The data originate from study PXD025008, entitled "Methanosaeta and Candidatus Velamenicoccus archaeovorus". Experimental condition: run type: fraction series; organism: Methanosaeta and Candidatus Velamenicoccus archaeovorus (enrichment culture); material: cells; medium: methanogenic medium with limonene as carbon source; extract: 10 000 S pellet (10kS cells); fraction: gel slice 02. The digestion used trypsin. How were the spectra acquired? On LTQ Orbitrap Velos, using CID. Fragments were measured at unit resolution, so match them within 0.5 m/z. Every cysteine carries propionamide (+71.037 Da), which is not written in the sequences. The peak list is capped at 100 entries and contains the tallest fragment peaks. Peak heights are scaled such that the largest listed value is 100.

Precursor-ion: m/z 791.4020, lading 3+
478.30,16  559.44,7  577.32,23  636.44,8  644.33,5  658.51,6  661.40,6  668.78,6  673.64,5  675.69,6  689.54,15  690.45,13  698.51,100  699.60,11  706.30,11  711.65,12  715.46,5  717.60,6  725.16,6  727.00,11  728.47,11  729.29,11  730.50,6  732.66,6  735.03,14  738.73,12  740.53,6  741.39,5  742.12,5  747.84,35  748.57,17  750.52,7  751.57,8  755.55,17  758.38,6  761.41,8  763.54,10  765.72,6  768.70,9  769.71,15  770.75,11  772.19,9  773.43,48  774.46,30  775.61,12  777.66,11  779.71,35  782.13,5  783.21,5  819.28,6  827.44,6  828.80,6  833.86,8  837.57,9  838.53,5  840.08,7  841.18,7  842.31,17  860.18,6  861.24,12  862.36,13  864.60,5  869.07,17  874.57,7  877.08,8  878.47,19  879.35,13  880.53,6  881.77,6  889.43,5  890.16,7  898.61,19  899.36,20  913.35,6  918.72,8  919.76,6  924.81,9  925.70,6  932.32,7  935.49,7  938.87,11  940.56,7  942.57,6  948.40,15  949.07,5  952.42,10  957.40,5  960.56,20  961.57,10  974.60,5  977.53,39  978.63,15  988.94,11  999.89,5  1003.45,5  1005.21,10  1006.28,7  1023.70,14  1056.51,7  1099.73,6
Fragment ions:
478.30,y4+
577.32,y5+
690.45,y6+
837.57,y7+
952.42,y8+
698.51,y12++
747.84,y13++
869.07,y15++
636.44,b5+
750.52,b6+
878.47,b7+
977.53,b8+
768.70,b13++
898.61,b15++
935.49,y8-NH3+
960.56,b8-NH3+
838.53,y7+ isotope
879.35,b7+ isotope
961.57,b8-NH3+ isotope
978.63,b8+ isotope
ID: IDFFLNQVPFQADFLVDTSR (99%)
Mods: none; Backbone bonds with an ion: 9 of 19; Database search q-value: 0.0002; Observed mass: 2371.184 Da; Stretches of unproven order: I1-L5, P9-A12, D17-R20